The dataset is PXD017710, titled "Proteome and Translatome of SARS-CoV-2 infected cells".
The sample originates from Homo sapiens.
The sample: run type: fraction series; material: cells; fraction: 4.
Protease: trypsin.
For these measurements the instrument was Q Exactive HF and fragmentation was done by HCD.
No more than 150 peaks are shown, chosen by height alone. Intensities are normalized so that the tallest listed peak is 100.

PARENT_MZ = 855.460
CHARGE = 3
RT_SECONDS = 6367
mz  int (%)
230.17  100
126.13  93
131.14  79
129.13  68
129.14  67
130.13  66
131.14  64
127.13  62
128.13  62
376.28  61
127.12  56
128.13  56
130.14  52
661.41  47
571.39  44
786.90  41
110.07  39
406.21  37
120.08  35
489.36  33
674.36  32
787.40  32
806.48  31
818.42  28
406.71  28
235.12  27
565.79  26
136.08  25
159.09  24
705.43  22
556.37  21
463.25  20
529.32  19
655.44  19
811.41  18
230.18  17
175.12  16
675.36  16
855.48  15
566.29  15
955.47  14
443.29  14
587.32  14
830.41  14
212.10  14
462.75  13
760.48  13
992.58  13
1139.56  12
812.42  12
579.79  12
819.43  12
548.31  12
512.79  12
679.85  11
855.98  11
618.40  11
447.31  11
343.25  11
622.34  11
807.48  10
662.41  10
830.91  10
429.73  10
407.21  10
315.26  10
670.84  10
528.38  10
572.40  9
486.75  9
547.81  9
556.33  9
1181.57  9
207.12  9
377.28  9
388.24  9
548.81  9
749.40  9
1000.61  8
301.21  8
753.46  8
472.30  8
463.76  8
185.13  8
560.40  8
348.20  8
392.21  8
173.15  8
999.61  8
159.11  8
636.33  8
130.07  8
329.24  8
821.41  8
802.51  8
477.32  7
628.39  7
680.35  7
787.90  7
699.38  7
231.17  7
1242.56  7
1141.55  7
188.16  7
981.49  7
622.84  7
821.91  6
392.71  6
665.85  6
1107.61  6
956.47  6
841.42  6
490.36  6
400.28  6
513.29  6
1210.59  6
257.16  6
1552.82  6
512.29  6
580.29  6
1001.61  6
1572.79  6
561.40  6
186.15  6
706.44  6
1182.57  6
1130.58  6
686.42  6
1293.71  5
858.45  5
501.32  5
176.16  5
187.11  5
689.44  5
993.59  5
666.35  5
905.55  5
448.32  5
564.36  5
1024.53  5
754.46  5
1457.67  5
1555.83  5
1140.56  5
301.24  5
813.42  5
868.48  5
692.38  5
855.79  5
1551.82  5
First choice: (tmt)-LEDRDNWISVDSVTSEIK(tmt)
Certainty: firm
Next best: -
PTMs: a TMT 6/10/11-plex tag on the N-terminus and a TMT 6/10/11-plex tag on K18 | Chemical formula: C106[13C]8H184N26[15N]2O38 | Intensity explained: 55% | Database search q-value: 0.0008 | From protein: Desmoglein-2 (DSG2, Q14126) | Location: 431-448 | Protein's organism: Homo sapiens
Peak annotations: tag reporter (126.13), tag reporter (127.12), tag reporter (127.13), tag reporter (128.13), tag reporter (128.13), tag reporter (129.13), tag reporter (129.14), tag reporter (130.13), tag reporter (130.14), tag reporter (131.14), tag reporter (131.14), immonium W (159.09), tag ion (230.17), tag ion isotope (231.17), a1 (315.26), b1 (343.25), y1 (376.28), y1 isotope (377.28), b5++ (429.73), b2 (472.30), b6++ (486.75), y2 (489.36), y2 isotope (490.36), b7++ (579.79), b7++ isotope (580.29), b3 (587.32), y3 (618.40), b8++ (636.33), b9-H2O++ (670.84), b9++ (679.85), b9++ isotope (680.35), y4 (705.43), y4 isotope (706.44), b11++ (786.90), b11++ isotope (787.40), b11++ 2nd isotope (787.90), y5 (806.48), y5 isotope (807.48), b12-H2O++ (821.41), b12-H2O++ isotope (821.91), b12++ (830.41), b12++ isotope (830.91), b5-NH3 (841.42), b5 (858.45), y6 (905.55), b6-NH3 (955.47), b6-NH3 isotope (956.47), y7 (992.58), y7 isotope (993.59), y8 (1107.61), b7-NH3 (1141.55), y10 (1293.71), b11 (1572.79)